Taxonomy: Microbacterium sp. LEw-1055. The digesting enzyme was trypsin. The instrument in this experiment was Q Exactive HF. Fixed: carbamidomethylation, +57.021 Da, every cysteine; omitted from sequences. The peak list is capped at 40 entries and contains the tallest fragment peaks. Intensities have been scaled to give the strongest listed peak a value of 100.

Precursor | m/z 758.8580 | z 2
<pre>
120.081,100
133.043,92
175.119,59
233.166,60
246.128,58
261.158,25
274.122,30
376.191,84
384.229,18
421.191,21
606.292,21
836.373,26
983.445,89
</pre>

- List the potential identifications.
  FLCIFTESGDTAR
Estimated probability: 99%

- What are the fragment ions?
  imm F (120.081), imm C(cam) (133.043), y1 (175.119), a2 (233.166), int(LC-CO) (246.128), b2 (261.158), int(LC) (274.122), b3 (421.191), y6 (606.292), y8 (836.373), y9 (983.445)

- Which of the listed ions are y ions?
  y1, y6, y8 and y9.

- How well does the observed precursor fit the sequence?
  From the calculated m/z, 758.8587, an error of -0.9 ppm follows.

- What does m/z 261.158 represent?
  mz=261.158; ion=b2; description=the first 2 residues (FL), charge 1+